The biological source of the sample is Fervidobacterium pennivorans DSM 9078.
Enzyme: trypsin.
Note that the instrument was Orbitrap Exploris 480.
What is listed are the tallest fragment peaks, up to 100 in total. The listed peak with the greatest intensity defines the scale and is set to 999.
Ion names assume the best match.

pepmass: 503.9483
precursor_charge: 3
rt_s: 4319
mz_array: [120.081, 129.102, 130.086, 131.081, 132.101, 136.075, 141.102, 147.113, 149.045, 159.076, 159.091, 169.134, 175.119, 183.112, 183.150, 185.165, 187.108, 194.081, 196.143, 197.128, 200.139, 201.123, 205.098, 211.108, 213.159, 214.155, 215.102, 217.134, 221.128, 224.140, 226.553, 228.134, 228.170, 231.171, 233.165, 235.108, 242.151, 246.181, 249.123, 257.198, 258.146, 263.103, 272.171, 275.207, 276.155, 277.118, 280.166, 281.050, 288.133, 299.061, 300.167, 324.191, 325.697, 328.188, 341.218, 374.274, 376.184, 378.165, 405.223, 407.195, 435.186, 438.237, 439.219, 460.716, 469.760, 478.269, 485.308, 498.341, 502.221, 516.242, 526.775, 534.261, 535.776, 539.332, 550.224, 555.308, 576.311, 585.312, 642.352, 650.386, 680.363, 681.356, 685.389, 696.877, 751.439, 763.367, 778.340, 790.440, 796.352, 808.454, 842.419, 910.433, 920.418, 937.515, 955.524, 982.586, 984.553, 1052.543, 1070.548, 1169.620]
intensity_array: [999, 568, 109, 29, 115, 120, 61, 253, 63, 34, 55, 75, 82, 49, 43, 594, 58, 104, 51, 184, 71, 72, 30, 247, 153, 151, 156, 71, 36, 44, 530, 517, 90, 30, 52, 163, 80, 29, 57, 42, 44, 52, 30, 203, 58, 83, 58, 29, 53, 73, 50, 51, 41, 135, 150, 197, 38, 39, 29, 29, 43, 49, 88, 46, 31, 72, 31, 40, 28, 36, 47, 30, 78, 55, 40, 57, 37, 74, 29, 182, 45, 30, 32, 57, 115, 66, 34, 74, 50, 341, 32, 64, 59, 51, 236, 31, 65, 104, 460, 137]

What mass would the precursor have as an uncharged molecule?
From (m/z − 1.00728) × 3 we get 1508.823 Da.

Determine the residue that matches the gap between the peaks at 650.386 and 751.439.
The distance between the peaks is 101.053, which fits the residue mass of threonine (T), 101.048.

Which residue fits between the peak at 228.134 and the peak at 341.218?
Observed difference: 113.084. Matching residue: leucine or isoleucine (L/I). Residue mass: 113.084.

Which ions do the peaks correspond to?
147.113 -> y1, 275.207 -> y2, 374.274 -> y3, 650.386 -> y5, 325.697 -> y5²⁺, 751.439 -> y6, 808.454 -> y7, 955.524 -> y8, 478.269 -> y8²⁺, 1070.548 -> y9, 535.776 -> y9²⁺, 1169.620 -> y10, 585.312 -> y10²⁺, 228.134 -> b2, 341.218 -> b3, 555.308 -> b5, 129.102 -> y1-H2O, 130.086 -> y1-NH3, 257.198 -> y2-H2O, 485.308 -> y4-H2O, 790.440 -> y7-H2O, 937.515 -> y8-H2O, 1052.543 -> y9-H2O, 526.775 -> y9-H2O²⁺, 576.311 -> y10-H2O²⁺, 696.877 -> y12-H2O²⁺, 211.108 -> b2-NH3, 324.191 -> b3-NH3, 200.139 -> a2, 131.081 -> int GT-CO, 159.076 -> int GT, 185.165 -> int LV-CO, 187.108 -> int VD-CO, 205.098 -> int FG, 213.159 -> int LV, 214.155 -> int QL-CO, 215.102 -> int VD, 221.128 -> int TF-CO, 228.170 -> int VK, 235.108 -> int DF-CO, 242.151 -> int QL, 249.123 -> int TF, 263.103 -> int DF, 277.118 -> int FE, 328.188 -> int LVD, 376.184 -> int FEV, 378.165 -> int TFE, 435.186 -> int GTFE, 120.081 -> imm F

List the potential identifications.
VQLVDFGTFEVKK [almost certain, 99%]

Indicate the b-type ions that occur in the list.
b2, b3 and b5.

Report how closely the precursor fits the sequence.
Using the theoretical m/z of 503.9486, one obtains an error of -0.5 ppm.

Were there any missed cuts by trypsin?
1; cleavage was missed after K12.

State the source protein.
Bacterial nucleoid DNA-binding protein (Ferpe_0009, H9U9H9), residues 42 to 54.